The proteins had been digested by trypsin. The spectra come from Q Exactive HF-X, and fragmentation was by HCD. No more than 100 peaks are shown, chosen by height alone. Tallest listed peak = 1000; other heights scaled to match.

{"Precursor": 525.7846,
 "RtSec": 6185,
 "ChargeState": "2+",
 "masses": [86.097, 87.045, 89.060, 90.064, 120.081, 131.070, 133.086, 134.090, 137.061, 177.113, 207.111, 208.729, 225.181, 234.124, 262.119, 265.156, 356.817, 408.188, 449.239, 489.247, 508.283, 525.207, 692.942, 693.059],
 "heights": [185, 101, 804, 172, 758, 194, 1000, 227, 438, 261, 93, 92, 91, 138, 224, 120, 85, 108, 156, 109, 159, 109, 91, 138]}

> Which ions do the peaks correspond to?
- 86.097: Imm-L/I
- 120.081: Imm-F
- 234.124: a2
- 262.119: b2
- 265.156: y2
- 449.239: y4
- 489.247: b4

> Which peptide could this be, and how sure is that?
NFLNIPSFV
Probability correct: 98%

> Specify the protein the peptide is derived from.
Nucleolar protein Nop52, putative (PF3D7_0931100, Q8I2K4), residues 817 to 825.

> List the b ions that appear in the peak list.
b2 and b4.

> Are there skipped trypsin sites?
None present.

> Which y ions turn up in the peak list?
y2 and y4.